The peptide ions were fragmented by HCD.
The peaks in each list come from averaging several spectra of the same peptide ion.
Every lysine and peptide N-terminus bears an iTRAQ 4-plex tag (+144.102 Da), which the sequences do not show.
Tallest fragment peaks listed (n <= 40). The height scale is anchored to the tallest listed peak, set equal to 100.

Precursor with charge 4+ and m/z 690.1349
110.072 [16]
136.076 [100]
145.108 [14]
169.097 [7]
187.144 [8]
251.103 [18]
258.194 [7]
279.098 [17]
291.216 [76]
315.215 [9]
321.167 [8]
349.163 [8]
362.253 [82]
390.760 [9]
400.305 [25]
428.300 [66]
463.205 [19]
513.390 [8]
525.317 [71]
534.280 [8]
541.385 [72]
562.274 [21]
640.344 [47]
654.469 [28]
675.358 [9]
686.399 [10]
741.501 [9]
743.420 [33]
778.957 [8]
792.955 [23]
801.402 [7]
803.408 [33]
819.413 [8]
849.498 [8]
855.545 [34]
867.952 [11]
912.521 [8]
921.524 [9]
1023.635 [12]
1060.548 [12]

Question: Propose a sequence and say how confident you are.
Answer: {"IGIILSGGPAPGGHNVISGIYDYAK": 0.99}

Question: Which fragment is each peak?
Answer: 136.076 imm Y | 362.253 y2+ | 291.216 y1+ | 541.385 b4+ | 525.317 y3+ | 428.300 b3+ | 640.344 y4+ | 855.545 b8+ | 743.420 b15++ | 803.408 y5+ | 654.469 b5+ | 400.305 a3+ | 792.955 b16++ | 562.274 int PGGHNV | 463.205 int PGGHN | 251.103 int YD-CO | 279.098 int YD | 110.072 imm H | 145.108 tag ion | 1060.548 y8+ | 1023.635 b10+ | 867.952 y15++ | 686.399 b14++ | 315.215 b2+ | 921.524 b19++ | 741.501 b6+ | 912.521 b19-H2O++ | 349.163 int PGGH | 513.390 a4+ | 849.498 b17++ | 169.097 int PA | 258.194 b1+

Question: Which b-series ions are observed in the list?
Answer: b1, b2, b3, b4, b5, b6, b8, b10, b14, b15, b16, b17 and b19.